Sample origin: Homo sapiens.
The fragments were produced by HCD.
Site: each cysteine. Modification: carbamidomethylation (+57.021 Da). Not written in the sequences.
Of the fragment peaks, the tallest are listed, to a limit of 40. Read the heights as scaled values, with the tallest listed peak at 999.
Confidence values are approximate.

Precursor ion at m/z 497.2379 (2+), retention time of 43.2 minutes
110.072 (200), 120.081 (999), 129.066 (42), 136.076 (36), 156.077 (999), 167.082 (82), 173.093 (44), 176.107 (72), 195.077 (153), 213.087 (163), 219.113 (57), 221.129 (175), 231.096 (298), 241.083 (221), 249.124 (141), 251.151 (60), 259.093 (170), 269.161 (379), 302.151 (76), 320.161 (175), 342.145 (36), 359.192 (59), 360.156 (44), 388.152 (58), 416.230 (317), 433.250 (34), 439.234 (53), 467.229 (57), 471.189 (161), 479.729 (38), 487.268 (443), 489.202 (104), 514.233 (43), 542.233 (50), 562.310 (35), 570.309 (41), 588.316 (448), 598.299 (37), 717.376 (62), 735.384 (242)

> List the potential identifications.
* EEFTAFLH: 0.99

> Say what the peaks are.
  110.07 immonium H
  120.08 immonium F
  156.08 y1
  173.09 internal TA
  219.11 internal AF
  221.13 internal FT-CO
  231.10 a2
  241.08 b2-H2O
  249.12 internal FT
  251.15 y2-H2O
  259.09 b2
  269.16 y2
  302.15 internal FTA-H2O
  320.16 internal FTA
  359.19 y6-H2O++
  388.15 b3-H2O
  416.23 y3
  467.23 internal FTAF
  487.27 y4
  489.20 b4-H2O
  570.31 y5-H2O
  588.32 y5
  717.38 y6-H2O
  735.38 y6

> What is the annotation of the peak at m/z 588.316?
The ion observed at m/z 588.316 is y5. It represents the last 5 residues (TAFLH), charge 1+.

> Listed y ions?
y1, y2, y3, y4, y5 and y6.